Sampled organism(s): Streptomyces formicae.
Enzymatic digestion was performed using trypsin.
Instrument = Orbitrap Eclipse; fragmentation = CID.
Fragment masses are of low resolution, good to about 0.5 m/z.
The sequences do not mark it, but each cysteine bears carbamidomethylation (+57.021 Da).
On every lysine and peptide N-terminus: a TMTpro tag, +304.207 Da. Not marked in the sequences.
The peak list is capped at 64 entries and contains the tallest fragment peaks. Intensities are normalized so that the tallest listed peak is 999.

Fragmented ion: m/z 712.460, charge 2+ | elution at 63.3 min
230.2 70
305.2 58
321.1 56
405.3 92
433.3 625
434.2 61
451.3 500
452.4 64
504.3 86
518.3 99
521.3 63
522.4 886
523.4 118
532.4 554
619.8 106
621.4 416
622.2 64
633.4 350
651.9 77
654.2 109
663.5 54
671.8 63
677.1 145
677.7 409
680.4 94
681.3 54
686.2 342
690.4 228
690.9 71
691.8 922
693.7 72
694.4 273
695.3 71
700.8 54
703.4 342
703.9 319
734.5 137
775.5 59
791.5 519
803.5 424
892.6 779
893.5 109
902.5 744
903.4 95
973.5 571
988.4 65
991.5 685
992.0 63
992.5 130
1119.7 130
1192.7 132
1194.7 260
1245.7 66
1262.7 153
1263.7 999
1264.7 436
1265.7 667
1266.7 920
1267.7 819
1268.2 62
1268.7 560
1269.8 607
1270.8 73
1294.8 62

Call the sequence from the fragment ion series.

The precursor is at m/z 712.460, its charge is 2+, and its neutral mass is 1422.905 Da.

In the y series, reading runs from the C-terminus and begins at water plus a proton (19.018):
y1 451.3: +432.3 = K(+304.21)
y2 522.4: +71.1 = A
y3 621.4: +99.0 = V
y4 734.5: +113.1 = L/I
y5 791.5: +57.0 = G
y6 892.6: +101.1 = T
y7 991.5: +98.9 = V
From the final y ion to the full peptide (MH+): 432.4 = Q with the terminal +304.21

For the b series, read from the N-terminus and start from a proton (1.007):
b1 433.3: +432.3 = Q with the terminal +304.21
b2 532.4: +99.1 = V
b3 633.4: +101.0 = T
b4 690.4: +57.0 = G
b5 803.5: +113.1 = L/I
b6 902.5: +99.0 = V
b7 973.5: +71.0 = A
How far from the last b ion to MH+ minus water? 432.4 = K(+304.21)

Assigned peptide QVTGLVAK, theoretical mass 1422.906 Da. The mass differences alone cannot distinguish L from I.

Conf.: 99%
Ion assignments: 405.3: a1 | 433.3: b1 | 434.2: b1 isotope | 451.3: y1 | 452.4: y1 isotope | 504.3: a2 or y2-H2O | 522.4: y2 | 523.4: y2 isotope | 532.4: b2 | 621.4: y3 | 633.4: b3 | 690.4: b4 | 703.4: p-H2O^2+ | 734.5: y4 | 775.5: a5 | 791.5: y5 | 803.5: b5 | 892.6: y6 | 893.5: y6 isotope | 902.5: b6 | 903.4: b6 isotope | 973.5: b7 | 991.5: y7